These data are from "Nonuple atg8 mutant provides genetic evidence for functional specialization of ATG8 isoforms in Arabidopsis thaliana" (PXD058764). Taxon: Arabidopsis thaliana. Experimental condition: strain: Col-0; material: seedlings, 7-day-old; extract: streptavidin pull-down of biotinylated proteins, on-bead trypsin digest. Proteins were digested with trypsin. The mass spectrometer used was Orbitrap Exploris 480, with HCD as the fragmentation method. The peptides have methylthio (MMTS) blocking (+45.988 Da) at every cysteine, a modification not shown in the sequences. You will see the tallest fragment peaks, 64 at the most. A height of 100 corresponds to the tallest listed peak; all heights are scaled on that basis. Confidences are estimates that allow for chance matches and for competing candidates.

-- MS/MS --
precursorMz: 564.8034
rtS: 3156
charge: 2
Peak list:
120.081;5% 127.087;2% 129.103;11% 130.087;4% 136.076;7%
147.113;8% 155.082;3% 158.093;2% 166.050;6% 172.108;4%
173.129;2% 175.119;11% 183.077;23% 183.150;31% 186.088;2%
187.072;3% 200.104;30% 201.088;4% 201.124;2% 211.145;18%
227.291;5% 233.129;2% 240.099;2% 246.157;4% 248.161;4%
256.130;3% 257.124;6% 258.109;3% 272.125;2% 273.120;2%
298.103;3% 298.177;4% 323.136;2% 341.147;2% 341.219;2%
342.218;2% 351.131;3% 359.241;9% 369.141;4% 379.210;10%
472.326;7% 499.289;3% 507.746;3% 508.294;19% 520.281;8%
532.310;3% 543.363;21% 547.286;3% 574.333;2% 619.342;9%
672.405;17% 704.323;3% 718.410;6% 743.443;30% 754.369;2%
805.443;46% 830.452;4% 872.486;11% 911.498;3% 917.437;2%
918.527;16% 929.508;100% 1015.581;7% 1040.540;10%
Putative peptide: AQGEAEAILAR
Posterior probability: 99%
Also possible: none in contention
Calculated mass: 1127.5935 Da
Matched intensity: 54%
Bonds covered: 9 of 10
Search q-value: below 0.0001
Measured neutral mass: 1127.592 Da
Stretches of unproven order: A1-Q2
Interpreted peaks: y9 (929.51); y7 (743.44); b2 (200.10); b2-NH3 (183.08); y5 (543.36); y6 (672.41); y1 (175.12); y8 (872.49); y10-NH3 (1040.54); y3 (359.24); y10-H2O++ (520.28); y4 (472.33); b3 (257.12); y2 (246.16); a2 (172.11); b4-NH3 (369.14); EA internal (201.09); GE internal (187.07); GEA internal (258.11); y9-H2O (911.50); y3-NH3 (342.22); AEA internal (272.13); QG internal (186.09); b3-NH3 (240.10); y1-NH3 (158.09)